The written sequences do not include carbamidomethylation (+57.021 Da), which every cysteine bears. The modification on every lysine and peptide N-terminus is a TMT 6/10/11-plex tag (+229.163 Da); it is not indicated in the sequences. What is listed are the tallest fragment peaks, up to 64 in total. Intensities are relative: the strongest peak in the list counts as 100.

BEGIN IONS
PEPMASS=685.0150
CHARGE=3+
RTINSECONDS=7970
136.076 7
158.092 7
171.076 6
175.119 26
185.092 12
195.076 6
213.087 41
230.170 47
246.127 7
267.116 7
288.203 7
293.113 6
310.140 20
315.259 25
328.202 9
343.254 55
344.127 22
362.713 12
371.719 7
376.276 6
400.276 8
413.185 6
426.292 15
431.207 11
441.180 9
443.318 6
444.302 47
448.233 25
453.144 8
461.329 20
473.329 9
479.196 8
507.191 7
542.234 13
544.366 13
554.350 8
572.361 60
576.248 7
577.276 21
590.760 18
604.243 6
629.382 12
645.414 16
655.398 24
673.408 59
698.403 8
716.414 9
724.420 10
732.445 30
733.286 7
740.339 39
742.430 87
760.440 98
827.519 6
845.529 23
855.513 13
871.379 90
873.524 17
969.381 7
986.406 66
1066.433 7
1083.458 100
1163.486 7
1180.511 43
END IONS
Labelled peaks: 175.119 y1, 288.203 y2, 448.233 y3, 577.276 y4, 740.339 y5, 871.379 y6, 986.406 y7, 1083.458 y8, 542.234 y8++, 1180.511 y9, 590.760 y9++, 343.254 b1, 444.302 b2, 572.361 b3, 673.408 b4, 760.440 b5, 873.524 b6, 158.092 y1-NH3, 431.207 y3-NH3, 969.381 y7-NH3, 1066.433 y8-NH3, 1163.486 y9-NH3, 426.292 b2-H2O, 554.350 b3-H2O, 655.398 b4-H2O, 742.430 b5-H2O, 855.513 b6-H2O, 315.259 a1, 544.366 a3, 645.414 a4, 732.445 a5, 845.529 a6, 185.092 internal PD-CO, 213.087 internal PD, 293.113 internal YE, 310.140 internal PPD, 344.127 internal PDM, 441.180 internal PPDM, 453.144 internal YEC, 507.191 internal PDMY, 604.243 internal PPDMY, 733.286 internal PPDMYE, 136.076 Y immonium, 230.170 tag ion
Candidates:
1. ITQTSLPPDMYECLR (very strong)
Formula: C86[13C]4H146N21[15N]O28S2 | Intensity explained: 88% | Backbone bonds with an ion: 14 of 14 | Measured neutral mass: 2052.023 Da

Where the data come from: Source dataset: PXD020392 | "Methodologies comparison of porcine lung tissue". The sample was taken from Sus scrofa domesticus. Sample conditions: material: lung tissue; tmt mix: control and hydrogen sulfide inhalation lung samples; fraction: fraction 4. Proteolysis was carried out with trypsin. MS/MS on Orbitrap Fusion Lumos, fragmentation by HCD.